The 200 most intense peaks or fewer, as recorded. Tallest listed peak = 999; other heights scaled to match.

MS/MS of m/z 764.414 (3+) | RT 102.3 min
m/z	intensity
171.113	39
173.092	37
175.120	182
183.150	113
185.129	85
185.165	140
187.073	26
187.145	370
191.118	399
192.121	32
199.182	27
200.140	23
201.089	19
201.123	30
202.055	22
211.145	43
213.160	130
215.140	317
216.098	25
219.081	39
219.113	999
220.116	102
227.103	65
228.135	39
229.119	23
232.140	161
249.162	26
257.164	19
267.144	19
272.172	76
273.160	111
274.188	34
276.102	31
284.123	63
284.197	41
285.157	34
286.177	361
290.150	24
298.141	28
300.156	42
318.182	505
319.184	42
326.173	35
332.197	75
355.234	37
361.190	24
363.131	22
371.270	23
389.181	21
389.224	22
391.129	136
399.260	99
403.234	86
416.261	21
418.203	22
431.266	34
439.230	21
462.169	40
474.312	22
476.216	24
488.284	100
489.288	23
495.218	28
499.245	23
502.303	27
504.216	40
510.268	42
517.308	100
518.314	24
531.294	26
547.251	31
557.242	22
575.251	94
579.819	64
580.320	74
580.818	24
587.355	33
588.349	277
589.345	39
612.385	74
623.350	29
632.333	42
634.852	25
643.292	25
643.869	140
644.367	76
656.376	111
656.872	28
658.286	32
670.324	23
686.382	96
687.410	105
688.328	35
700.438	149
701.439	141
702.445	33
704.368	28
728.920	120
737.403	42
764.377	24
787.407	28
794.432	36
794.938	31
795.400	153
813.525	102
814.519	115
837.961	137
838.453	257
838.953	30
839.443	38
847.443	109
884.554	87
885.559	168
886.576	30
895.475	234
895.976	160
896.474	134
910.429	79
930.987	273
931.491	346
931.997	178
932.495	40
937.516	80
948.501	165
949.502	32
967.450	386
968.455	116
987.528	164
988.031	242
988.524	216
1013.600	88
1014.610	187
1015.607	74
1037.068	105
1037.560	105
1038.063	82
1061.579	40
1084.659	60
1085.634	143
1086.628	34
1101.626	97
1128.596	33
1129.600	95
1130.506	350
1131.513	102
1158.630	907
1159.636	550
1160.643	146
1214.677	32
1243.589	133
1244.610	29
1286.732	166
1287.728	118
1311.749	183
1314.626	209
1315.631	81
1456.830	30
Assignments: 175.120 is y_1; 274.188 is y_2; 416.261 is y_4; 517.308 is y_5; 588.349 is y_6; 687.410 is y_7; 847.443 is y_8; 948.501 is y_9; 1061.579 is y_10; 531.294 is y_10^2+; 1158.630 is y_11; 579.819 is y_11^2+; 1286.732 is y_12; 643.869 is y_12^2+; 1456.830 is y_14; 728.920 is y_14^2+; 794.432 is y_15^2+; 837.961 is y_16^2+; 895.475 is y_17^2+; 930.987 is y_18^2+; 987.528 is y_19^2+; 1037.068 is y_20^2+; 219.113 is b_2; 318.182 is b_3; 431.266 is b_4; 502.303 is b_5; 704.368 is b_7; 257.164 is y_2-NH3; 634.852 is y_12-H2O^2+; 191.118 is a_2; 171.113 is int. AV; 173.092 is int. AT; 183.150 is int. PL-CO; 185.129 is int. LA; 185.165 is int. VL-CO; 187.073 is int. AD; 211.145 is int. PL; 213.160 is int. VL; 219.081 is int. SM; 276.102 is int. SMG; 284.197 is int. AVL; 300.156 is int. LAD; 355.234 is int. AVLA; 391.129 is int. DSMG; 192.121 is a_2 13C; 220.116 is b_2 13C; 319.184 is b_3 13C; 518.314 is y_5 13C; 580.320 is y_11^2+ 13C; 580.818 is y_11^2+ 13C2; 644.367 is y_12^2+ 13C; 794.938 is y_15^2+ 13C; 895.976 is y_17^2+ 13C; 896.474 is y_17^2+ 13C2; 931.491 is y_18^2+ 13C; 931.997 is y_18^2+ 13C2; 932.495 is y_18^2+ 13C3; 949.502 is y_9 13C; 988.031 is y_19^2+ 13C; 1159.636 is y_11 13C; 1160.643 is y_11 13C2; 1287.728 is y_12 13C
Candidates, best first: {"FAVLADSMGIKPLTC(cam)VATAAVR": 0.99}
PTMs: carbamidomethylation on C15 | Molecular formula: C101H171N27O29S2 | Calculated mass: 2290.2177 Da | Bond coverage: 18 of 21 | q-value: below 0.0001 | Taxon: Paracoccus denitrificans | Observed mass: 2290.220 Da
Apparently also in the isolation window: TIALYGDYTLADGR, 2+, precursor 764.89. Ions: 215.140 is b_2; 232.140 is y_2; 286.177 is b_3; 399.260 is b_4; 418.203 is y_4; 632.333 is y_6; 795.400 is y_7; 910.429 is y_8; 967.450 is y_9; 1130.506 is y_10; 1314.626 is y_12

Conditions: Organism: Paracoccus denitrificans PD1222. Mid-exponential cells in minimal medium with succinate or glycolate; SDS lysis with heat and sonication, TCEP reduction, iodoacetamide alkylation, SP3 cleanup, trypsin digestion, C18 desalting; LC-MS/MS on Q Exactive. Recorded for this sample: strain: PD1222; material: cells; time: mid-exponential phase; extract: SDS lysate, tryptic peptides (SP3). Digest: trypsin. Tandem mass spectra were obtained on Q Exactive.